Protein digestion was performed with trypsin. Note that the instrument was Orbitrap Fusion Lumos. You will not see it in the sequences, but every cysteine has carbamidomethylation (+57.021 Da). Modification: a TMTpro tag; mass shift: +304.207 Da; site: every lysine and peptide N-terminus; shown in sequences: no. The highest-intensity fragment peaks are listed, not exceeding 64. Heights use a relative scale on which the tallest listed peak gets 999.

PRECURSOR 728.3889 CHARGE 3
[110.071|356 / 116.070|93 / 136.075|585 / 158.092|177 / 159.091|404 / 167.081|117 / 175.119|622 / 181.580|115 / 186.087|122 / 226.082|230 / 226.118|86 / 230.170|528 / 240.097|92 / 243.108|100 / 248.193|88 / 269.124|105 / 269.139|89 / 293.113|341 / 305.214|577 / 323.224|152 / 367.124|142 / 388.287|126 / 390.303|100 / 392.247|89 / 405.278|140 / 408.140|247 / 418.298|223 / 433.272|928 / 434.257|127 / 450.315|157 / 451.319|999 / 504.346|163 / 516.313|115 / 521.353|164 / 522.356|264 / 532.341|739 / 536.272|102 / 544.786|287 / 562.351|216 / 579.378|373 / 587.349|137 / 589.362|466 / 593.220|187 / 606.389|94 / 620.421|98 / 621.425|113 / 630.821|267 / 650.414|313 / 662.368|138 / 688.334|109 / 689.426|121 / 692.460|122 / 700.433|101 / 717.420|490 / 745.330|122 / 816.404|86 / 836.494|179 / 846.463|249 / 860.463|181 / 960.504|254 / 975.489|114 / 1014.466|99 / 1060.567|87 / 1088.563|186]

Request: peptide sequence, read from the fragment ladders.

Precursor record: m/z 728.3889 | charge 3+ | neutral mass 2182.145 Da.

Reading the y ions from the C-terminus, with water plus a proton (19.018) as the start:
y1 451.319: +432.301 = K(+304.21)
y2 579.378: +128.059 = Q
y3 650.414: +71.036 = A
y4 836.494: +186.080 = W
Between the last y ion and the whole peptide (MH+): 1346.66 = a gap (residues unknown)

b ladder, read from the N-terminal end, beginning with a proton (1.007):
b1 433.272: +432.265 = Q with the terminal +304.21
b2 532.341: +99.069 = V
b3 589.362: +57.021 = G
b4 717.420: +128.058 = Q
b5 846.463: +129.043 = E
b6 960.504: +114.041 = N
b7 1088.563: +128.059 = Q

The complement of y 836.494 lies 259.10 from b 1088.563: a mass that would fit C(+57.02) + V, or M + Q

From these steps alone: QVGQENQ[259.10 Da]WAQK.

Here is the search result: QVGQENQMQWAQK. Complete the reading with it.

259.10: MQ, 259.099 by calculation
Calculated mass 2182.145 Da; observed 2182.145 Da.

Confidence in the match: 99%
Peaks accounted for:
451.319	y(1)
433.272	b(1)
532.341	b(2)
305.214	tag ion
717.420	b(4)
589.362	b(3)
159.091	immonium W
579.378	y(2)
650.414	y(3)
960.504	b(6)
846.463	b(5)
562.351	y(2)-NH3
1088.563	b(7)
836.494	y(4)
158.092	internal-GQ-CO
504.346	a(2)
405.278	a(1)
186.087	internal-GQ
689.426	a(4)
243.108	internal-NQ
1060.567	a(7)